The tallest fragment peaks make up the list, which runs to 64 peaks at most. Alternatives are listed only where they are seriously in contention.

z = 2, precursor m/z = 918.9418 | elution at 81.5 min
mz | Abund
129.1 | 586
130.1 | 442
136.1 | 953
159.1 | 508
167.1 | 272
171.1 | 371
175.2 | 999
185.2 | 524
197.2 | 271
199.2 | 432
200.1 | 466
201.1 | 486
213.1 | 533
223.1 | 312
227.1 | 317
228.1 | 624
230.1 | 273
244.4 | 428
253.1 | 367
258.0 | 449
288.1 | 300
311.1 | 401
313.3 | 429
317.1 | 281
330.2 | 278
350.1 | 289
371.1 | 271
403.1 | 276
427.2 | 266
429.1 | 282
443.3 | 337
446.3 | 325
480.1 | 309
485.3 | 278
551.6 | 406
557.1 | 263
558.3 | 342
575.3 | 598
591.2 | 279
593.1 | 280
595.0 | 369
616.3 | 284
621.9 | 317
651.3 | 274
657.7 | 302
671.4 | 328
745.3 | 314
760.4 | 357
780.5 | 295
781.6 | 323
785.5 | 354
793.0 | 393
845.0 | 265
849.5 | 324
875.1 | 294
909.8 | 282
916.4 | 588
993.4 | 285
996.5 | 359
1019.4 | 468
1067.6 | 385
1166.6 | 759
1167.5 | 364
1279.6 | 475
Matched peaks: y1 = 175.2, y4 = 446.3, y5 = 575.3, y9 = 1019.4, y10 = 1166.6, y11 = 1279.6, b5 = 558.3, b6 = 671.4, b3-H2O = 288.1, b4-H2O = 403.1, precursor-H2O++ = 909.8, y10 isotope = 1167.5
Sequence: YAADHLFSEIDELGTR
P(correct): 90%
Lower-ranked matches: -
PTMs: none
Precursor mass error: +0.0 ppm
Share of listed intensity explained: 22%
Protein match: Saccharopine dehydrogenase (MSMEI_6145, I7FMN3)
Organism: Mycolicibacterium smegmatis
Neutral mass: 1835.869 Da

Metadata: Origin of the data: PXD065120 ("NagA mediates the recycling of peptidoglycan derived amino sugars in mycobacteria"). The sample was prepared from Mycolicibacterium smegmatis. Recorded for this sample: material: whole cells; medium: Middlebrook 7H9; time: mid-exponential phase (OD600 0.8); genotype: nagA deletion mutant. The protease here was trypsin. Spectra were acquired on Orbitrap Fusion. MS2 resolution: low (0.5 m/z tolerance).